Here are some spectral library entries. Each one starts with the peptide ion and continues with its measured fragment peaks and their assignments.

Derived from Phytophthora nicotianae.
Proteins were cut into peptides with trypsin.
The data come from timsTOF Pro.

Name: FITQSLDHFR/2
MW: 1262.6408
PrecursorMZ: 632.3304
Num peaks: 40
233.166 2 a2
261.158 1 b2
322.193 3 y2
327.051 2
371.128 1
424.214 3
443.234 2
459.251 3 y3
463.195 2
472.226 1
485.240 2
488.266 2
490.265 2 b4
502.251 18 y8 2+
527.249 1
558.777 2
559.295 4 b5-H2O
574.269 4 y4
601.310 1
605.298 1
614.322 1
624.315 2
687.360 10 y5
689.367 2
774.389 29 y6
885.429 4 y7-NH3
902.446 17 y7
914.473 1
939.538 1
950.446 5
985.504 3 y8-H2O
986.479 5 y8-NH3
1003.501 48 y8
1118.621 1
1149.542 4
1153.598 2
1203.713 3
1244.706 3
1246.619 9
1263.650 100 precursor
Est. probability: 99%